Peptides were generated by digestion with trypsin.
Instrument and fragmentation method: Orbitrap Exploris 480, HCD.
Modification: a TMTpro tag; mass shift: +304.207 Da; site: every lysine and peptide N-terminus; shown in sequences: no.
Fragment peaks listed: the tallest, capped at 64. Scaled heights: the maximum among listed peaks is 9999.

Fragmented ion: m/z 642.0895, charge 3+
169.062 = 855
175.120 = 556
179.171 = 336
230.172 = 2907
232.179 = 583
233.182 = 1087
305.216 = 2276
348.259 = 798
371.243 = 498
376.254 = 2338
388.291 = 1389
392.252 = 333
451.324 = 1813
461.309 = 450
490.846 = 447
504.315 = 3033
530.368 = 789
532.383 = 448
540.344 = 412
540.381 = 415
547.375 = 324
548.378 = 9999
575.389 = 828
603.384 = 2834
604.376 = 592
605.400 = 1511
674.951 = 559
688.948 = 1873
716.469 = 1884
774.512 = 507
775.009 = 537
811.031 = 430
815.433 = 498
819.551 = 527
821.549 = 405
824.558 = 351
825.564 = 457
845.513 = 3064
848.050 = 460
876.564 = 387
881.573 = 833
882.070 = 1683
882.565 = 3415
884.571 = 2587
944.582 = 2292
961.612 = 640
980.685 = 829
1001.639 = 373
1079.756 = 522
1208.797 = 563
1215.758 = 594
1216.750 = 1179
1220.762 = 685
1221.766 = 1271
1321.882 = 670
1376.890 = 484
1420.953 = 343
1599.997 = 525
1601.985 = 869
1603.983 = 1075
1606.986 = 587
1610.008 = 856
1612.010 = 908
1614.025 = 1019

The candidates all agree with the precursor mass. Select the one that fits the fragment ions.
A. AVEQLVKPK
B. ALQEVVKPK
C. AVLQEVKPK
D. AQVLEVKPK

Option D: AQVLEVKPK. Ion matches (b and y): 12 for A, 12 for B, 14 for C and 18 for D.

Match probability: 99%
Labelled peaks: 305.216 -> whole tag | 348.259 -> a1 | 376.254 -> b1 | 451.324 -> y1 | 490.846 -> y3++ | 504.315 -> b2 | 530.368 -> y2-H2O | 532.383 -> internal VK | 540.381 -> y4++ | 548.378 -> y2 | 575.389 -> a3 | 603.384 -> b3 | 688.948 -> b7++ | 716.469 -> b4 | 774.512 -> internal LEVK | 775.009 -> y8++ | 845.513 -> b5 | 944.582 -> b6 | 980.685 -> y3 | 1079.756 -> y4 | 1208.797 -> y5 | 1321.882 -> y6 | 1376.890 -> b7 | 1420.953 -> y7